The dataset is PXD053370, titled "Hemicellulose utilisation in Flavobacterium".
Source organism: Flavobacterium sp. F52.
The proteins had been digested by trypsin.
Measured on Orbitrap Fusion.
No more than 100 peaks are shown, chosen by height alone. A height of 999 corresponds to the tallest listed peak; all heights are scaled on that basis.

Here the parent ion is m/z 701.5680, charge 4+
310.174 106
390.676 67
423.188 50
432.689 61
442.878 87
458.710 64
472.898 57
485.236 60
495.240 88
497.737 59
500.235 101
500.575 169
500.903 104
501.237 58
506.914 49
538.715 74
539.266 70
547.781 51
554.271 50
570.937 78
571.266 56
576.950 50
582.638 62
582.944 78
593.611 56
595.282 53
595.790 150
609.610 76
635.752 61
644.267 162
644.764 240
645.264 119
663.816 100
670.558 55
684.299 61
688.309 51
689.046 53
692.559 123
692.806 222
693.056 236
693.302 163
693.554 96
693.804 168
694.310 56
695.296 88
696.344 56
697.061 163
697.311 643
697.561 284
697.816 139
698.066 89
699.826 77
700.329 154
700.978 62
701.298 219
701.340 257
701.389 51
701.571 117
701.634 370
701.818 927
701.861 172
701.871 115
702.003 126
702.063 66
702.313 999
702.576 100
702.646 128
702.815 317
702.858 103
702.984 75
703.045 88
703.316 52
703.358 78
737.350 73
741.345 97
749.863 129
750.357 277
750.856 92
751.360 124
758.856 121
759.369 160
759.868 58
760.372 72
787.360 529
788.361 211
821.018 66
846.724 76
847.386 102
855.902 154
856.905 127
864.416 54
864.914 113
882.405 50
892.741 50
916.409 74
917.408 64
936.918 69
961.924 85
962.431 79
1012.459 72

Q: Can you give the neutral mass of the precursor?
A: (m/z − 1.00728) × 4 = 2802.243 Da.

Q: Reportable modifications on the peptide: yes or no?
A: Yes. To be listed: carbamidomethylation on C16.

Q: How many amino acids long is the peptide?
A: Residue count: 23.

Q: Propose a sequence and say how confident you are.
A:
1) QHVDHYTLVNHATPNC[Carbamidomethyl]ESFQDYK	confident

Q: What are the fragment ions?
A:
697.311: precursor-NH3++++
787.360: y6
697.561: precursor-NH3++++ 13C
750.357: b13-NH3++
644.764: y10++ 13C
788.361: y6 13C
697.061: precursor-H2O++++
644.267: y10++
855.902: b15-NH3++
595.790: b10-NH3++
697.816: precursor-NH3++++ 13C2
749.863: b13-H2O++
751.360: b13-NH3++ 13C2
758.856: b13++
645.264: y10++ 13C2
701.571: precursor++++
310.174: y2
663.816: b11-H2O++
750.856: b13-NH3++ 13C
698.066: precursor-NH3++++ 13C3
961.924: y16++
962.431: y16++ 13C
699.826: b12-NH3++
846.724: y21+++
916.409: y7
538.715: y8++
1012.459: y17++
390.676: b6++
458.710: y7++
917.408: y7 13C
635.752: y10-NH3++
432.689: b7-NH3++
497.737: b8++
864.416: b15++
595.282: b10-H2O++

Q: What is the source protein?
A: Fe-S cluster assembly protein SufD (sufD, A0AAC9GIT5, Flavobacterium anhuiense), residues 292 to 314.

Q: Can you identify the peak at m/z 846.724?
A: The ion y21+++ gives the peak at m/z 846.724; it corresponds to the last 21 residues (VDHYTLVNHATPNCESFQDYK), charge 3+.

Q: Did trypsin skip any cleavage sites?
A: Missed sites: 0.